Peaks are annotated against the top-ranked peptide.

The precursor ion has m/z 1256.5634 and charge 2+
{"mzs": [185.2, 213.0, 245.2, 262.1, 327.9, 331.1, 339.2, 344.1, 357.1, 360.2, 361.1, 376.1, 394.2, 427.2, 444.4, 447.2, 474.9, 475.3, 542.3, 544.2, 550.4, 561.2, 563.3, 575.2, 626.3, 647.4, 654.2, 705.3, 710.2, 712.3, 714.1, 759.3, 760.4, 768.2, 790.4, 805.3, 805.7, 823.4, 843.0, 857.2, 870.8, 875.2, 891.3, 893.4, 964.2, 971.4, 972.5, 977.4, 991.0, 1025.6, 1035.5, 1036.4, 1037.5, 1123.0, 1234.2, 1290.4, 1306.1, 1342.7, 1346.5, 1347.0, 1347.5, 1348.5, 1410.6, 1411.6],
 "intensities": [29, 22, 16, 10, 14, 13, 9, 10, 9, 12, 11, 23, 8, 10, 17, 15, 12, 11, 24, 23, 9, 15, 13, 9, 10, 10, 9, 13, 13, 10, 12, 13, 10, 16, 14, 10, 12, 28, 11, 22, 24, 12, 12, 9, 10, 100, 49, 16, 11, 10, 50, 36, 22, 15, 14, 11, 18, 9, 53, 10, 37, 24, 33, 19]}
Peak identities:
563.3 y5
710.2 y6
823.4 y7
1035.5 y9
1410.6 y12
213.0 b2
427.2 b4
542.3 b5
185.2 a2
1036.4 y9 isotope
1411.6 y12 isotope
Plausible peptides:
* IVVDDPFNSDPYDPDLM[Oxidation]SDSVR	90%
Elemental formula: C108H162N26O41S
Calculated mass: 2511.1112 Da
Precursor mass error: +0.4 ppm
From protein: Mg-protoporphyrin IX chelatase (Tery_3622, Q10YI2)
Position in protein: 116-137
Order not fixed by the main ion series: I1-V2, V3-D4, P6-D10, P11-D13, P14-D15, S18-R22

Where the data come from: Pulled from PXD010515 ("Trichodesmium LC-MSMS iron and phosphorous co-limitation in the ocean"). Organism: Trichodesmium erythraeum IMS101. The sample: strain: IMS101. The digesting enzyme was trypsin. MS used: Orbitrap Fusion. Expect fragment mass errors of up to 0.5 m/z.